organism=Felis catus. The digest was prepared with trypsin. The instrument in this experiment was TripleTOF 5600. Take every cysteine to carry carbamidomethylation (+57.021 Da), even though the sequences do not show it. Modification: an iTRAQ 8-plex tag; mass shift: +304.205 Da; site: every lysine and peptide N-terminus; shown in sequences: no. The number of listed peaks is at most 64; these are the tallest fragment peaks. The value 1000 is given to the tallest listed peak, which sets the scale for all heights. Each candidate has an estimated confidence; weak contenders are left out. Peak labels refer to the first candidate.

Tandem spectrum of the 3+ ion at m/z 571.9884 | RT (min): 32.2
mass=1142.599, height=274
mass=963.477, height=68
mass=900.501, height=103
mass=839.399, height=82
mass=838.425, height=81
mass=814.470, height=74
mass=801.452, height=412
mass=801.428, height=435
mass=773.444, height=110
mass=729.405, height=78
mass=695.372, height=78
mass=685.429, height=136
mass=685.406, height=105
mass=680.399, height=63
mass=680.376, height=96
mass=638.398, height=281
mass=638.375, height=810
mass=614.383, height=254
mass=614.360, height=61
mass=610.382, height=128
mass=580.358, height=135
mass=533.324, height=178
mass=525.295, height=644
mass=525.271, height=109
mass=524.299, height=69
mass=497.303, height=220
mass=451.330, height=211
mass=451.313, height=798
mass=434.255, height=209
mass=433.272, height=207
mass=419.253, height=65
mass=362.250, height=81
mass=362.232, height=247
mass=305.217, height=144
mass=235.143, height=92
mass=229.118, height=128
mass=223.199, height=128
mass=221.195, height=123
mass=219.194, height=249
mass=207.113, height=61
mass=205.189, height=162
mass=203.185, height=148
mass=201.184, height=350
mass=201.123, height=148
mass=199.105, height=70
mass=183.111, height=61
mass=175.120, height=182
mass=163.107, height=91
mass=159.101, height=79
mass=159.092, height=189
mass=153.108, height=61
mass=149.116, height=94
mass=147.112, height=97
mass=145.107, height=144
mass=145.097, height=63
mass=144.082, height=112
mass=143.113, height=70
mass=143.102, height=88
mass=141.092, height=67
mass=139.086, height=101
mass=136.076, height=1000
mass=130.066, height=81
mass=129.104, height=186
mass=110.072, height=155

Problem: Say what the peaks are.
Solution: 451.313: y1 +K; 614.383: y2 +Y; 685.429: y3 +A; 814.470: y4 +E; 362.232: b1 +G; 525.295: b2 +Y; 638.375: b3 +I; 801.452: b4 +Y; 900.501: b5 +V; 497.303: a2; 610.382: a3; 773.444: a4; 201.123: internal-VE-28; 229.118: internal-VE; 136.076: immonium Y

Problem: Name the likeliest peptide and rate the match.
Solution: GYIYVEAYK
Reliability: good, 90%

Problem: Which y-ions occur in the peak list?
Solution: y1, y2, y3 and y4.

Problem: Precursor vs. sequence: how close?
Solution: Calc. m/z 571.9939, error -9.6 ppm.

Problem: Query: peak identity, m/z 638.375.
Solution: The peak at m/z 638.375 is b3: the first 3 residues (GYI), charge 1+.

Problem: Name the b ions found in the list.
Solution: b1, b2, b3, b4 and b5.